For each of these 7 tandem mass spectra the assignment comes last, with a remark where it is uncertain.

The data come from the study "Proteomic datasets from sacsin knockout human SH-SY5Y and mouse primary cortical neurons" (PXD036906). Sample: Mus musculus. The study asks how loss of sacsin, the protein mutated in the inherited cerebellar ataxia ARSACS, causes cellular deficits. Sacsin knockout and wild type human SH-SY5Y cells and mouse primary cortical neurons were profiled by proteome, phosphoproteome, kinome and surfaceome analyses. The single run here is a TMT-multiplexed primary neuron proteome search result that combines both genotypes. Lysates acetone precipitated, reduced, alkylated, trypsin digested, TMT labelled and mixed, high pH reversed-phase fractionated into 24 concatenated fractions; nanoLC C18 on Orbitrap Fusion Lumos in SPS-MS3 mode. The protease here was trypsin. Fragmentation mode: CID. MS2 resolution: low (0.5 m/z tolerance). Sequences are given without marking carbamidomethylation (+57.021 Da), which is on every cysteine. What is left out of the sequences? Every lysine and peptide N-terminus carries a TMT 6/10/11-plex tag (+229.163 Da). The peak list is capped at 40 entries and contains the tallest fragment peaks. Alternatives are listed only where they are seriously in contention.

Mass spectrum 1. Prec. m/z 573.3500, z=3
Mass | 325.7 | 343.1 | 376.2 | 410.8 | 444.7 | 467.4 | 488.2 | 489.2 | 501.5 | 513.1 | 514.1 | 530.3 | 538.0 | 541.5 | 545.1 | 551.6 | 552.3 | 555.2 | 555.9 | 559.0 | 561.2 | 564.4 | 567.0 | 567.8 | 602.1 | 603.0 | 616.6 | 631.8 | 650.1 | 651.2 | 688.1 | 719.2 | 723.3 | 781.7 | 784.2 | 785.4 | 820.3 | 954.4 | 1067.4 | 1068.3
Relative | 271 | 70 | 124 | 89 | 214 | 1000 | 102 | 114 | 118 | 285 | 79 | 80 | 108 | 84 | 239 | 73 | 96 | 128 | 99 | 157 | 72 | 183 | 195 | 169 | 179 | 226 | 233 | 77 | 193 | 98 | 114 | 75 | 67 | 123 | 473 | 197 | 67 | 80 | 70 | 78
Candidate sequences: {"VVIQDLGIHGLAPR selected as M+1": "secure"}
Mods: only the fixed ones
Matched intensity: 55%
Cleavages seen: 8 of 13
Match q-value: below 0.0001
Interpreted peaks:
  325.7 y6++
  343.1 y3
  410.8 y8++
  467.4 y9++
  513.1 y5
  514.1 y5 iso1
  567.0 prec-H2O+++
  603.0 b9++
  631.8 b10++
  650.1 y6
  688.1 b11++
  723.3 b12++
  784.2 b5
  785.4 b5 iso1
  820.3 y8
  954.4 b7
  1067.4 b8

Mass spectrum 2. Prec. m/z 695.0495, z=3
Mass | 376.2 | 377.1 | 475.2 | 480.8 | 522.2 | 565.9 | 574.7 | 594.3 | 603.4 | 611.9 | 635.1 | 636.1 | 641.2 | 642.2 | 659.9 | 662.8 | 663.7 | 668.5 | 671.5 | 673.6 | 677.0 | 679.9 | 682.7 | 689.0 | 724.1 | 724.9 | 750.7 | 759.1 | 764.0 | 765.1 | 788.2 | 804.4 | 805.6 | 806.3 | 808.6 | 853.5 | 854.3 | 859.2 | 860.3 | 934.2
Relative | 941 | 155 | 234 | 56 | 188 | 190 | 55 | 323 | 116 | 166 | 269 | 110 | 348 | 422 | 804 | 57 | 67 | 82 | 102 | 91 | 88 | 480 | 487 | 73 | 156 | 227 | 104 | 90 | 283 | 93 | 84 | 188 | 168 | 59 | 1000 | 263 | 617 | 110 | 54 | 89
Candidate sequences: {"SCLVVATTSGLECVK selected as M+1": "secure"}
Mods: only the fixed ones
Matched intensity: 51%
Cleavages seen: 8 of 14
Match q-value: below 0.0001
Interpreted peaks:
  376.2 y1
  377.1 y1 iso1
  475.2 y2
  480.8 b7++
  522.2 b8-H2O++
  574.7 b9++
  594.3 b10-H2O++
  603.4 b10++ or y9-H2O++
  635.1 y3
  636.1 y3 iso1
  659.9 b11++
  724.1 b12++
  764.0 y4
  765.1 y4 iso1
  788.2 b5
  804.4 b13++
  854.3 b14++
  859.2 b6
  934.2 y6

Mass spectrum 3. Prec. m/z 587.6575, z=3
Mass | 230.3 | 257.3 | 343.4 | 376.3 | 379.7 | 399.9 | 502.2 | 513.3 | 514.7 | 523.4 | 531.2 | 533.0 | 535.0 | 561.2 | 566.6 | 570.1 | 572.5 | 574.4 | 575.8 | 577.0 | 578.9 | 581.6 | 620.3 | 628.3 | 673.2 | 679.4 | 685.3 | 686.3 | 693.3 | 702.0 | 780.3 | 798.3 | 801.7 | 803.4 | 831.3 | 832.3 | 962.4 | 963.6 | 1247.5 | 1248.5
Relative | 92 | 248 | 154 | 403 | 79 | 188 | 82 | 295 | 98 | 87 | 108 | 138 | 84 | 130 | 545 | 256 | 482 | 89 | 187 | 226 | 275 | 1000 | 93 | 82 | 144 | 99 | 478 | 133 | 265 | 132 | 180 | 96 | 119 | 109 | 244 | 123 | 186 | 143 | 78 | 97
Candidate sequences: {"WTLSNMLGDHK selected as M+1": "secure"}
Mods: only the fixed ones
Matched intensity: 60%
Cleavages seen: 7 of 10
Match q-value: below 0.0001
Interpreted peaks:
  257.3 y2++
  343.4 y4++
  376.3 y1
  399.9 y5++
  513.3 y2
  566.6 b8++
  581.6 prec-H2O+++
  628.3 y3
  673.2 y10++
  685.3 y4
  686.3 y4 iso1
  693.3 b10++
  798.3 y5
  831.3 b5
  832.3 b5 iso1
  962.4 b6
  963.6 b6 iso1
  1247.5 b9

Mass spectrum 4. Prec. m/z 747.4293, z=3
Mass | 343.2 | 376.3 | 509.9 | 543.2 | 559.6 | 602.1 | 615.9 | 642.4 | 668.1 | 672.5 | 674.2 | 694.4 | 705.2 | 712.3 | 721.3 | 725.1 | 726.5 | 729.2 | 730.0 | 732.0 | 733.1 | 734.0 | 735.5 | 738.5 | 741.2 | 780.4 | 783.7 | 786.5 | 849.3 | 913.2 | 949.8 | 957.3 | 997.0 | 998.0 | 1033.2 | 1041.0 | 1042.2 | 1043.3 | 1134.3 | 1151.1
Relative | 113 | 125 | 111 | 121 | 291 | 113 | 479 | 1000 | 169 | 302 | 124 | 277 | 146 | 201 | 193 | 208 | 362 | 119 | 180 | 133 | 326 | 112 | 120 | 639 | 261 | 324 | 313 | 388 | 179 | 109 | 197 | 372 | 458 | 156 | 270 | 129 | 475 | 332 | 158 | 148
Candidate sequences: {"KVTSSGVLLLDNYTDR selected as M+1": "secure"}
Mods: only the fixed ones
Matched intensity: 23%
Cleavages seen: 6 of 15
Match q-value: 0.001
Interpreted peaks:
  509.9 b6++
  559.6 b7++ or a1
  615.9 b8++
  668.1 y5
  672.5 b9++
  729.2 b10++
  741.2 prec-H2O+++
  786.5 b11++
  1033.2 b15++

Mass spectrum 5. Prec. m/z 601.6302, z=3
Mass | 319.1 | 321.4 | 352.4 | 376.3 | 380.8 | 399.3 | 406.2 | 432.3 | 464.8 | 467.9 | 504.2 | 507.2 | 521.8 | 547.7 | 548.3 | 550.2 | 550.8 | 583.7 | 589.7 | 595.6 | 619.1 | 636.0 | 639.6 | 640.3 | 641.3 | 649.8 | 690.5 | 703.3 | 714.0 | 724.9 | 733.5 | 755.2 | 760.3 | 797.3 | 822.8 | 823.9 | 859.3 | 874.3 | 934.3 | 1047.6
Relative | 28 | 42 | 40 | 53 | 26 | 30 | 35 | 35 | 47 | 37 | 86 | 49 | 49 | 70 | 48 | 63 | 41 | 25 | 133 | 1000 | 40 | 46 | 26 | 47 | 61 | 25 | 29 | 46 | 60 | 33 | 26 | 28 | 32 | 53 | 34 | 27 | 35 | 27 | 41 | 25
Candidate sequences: {"FYEQMNGPVTSGSR selected as M+1": "secure"}
Mods: only the fixed ones
Matched intensity: 56%
Cleavages seen: 7 of 13
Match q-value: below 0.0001
Interpreted peaks:
  319.1 y3
  380.8 y8++
  406.2 y4
  507.2 y5
  589.7 b8-H2O++
  595.6 prec-H2O+++
  641.3 a3
  703.3 y7
  760.3 y8
  797.3 b4
  874.3 y9

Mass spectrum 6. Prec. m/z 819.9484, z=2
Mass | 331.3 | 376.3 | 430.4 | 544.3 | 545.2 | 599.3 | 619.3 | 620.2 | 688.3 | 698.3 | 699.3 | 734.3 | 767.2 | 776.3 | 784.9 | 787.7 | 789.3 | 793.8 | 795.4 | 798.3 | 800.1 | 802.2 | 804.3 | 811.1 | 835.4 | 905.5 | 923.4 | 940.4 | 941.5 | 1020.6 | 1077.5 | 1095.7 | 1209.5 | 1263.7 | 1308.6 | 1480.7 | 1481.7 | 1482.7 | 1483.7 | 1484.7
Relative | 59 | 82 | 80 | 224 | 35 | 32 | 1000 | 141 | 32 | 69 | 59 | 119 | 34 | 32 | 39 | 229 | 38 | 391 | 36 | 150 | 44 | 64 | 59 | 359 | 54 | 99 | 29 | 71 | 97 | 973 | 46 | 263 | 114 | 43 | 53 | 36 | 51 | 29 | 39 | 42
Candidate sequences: {"TVNPYTN(deam)GWK": "secure"}
Mods: deamidation on N7
Error: +0.2 ppm
Matched intensity: 69%
Cleavages seen: 7 of 9
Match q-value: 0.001
Interpreted peaks:
  331.3 b1
  376.3 y1
  430.4 b2
  544.3 b3
  619.3 y3
  620.2 y3 iso1
  734.3 y4
  776.3 a5
  804.3 b5
  811.1 prec-H2O++
  835.4 y5
  905.5 b6
  1020.6 b7
  1095.7 y7
  1209.5 y8
  1263.7 b9
  1308.6 y9

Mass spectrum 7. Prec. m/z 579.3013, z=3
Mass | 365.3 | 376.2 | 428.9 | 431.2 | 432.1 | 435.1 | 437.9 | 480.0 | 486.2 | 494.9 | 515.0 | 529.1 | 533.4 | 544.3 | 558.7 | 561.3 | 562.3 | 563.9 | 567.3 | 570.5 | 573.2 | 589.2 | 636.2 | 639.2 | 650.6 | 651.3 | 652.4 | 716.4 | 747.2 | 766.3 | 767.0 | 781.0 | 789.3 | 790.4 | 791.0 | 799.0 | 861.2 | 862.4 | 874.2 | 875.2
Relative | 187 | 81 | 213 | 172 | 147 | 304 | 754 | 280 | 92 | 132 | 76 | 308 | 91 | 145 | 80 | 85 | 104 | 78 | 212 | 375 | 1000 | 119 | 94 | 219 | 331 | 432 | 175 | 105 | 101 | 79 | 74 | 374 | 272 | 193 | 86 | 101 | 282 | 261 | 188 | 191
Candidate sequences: {"VFISANPEDTGAER selected as M+1": "favoured"}
Interpreted peaks:
  437.9 y8++
  480.0 b7++
  494.9 y9++
  515.0 y5-H2O
  544.3 b8++
  561.3 a3
  589.2 b3
  716.4 b12++
  747.2 b5
  781.0 b13++
  861.2 b6
  874.2 y8